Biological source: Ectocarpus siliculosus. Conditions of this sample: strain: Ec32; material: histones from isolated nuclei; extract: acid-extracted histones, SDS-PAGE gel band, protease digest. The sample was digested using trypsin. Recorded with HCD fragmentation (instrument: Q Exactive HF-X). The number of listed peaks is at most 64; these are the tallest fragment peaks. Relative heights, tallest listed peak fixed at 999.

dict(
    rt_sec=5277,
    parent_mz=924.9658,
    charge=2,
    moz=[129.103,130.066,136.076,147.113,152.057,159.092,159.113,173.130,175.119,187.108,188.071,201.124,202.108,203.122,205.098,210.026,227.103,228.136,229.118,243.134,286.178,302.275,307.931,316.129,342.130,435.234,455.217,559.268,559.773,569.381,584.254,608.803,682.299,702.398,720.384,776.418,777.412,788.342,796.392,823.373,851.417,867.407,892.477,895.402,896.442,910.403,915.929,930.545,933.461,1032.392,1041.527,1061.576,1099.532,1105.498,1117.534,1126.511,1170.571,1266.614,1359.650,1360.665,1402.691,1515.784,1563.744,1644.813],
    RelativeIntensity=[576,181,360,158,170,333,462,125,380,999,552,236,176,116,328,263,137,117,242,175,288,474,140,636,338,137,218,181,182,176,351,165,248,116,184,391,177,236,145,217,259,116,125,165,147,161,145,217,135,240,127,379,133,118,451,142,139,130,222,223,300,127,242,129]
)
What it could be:
1. SVVPLSHPIMPEDLEW [90%]
PTMs: none | Precursor error: +2.3 ppm | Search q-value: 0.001 | Protein: N-acetyltransferase domain-containing protein (Esi_0005_0172, D8LNS8) | Position in protein: 158-173 | Organism: Ectocarpus siliculosus
Assigned peaks: 159.092 Imm-W; 159.113 a_2; 187.108 b_2; 205.098 y_1; 286.178 b_3; 316.129 y_2-H2O; 342.130 int PED; 435.234 int PLSH; 584.254 int PEDLE; 702.398 b_7-H2O; 788.342 y_6; 930.545 b_9; 1061.576 b_10; 1402.691 b_13; 1515.784 b_14; 1563.744 y_13; 1644.813 b_15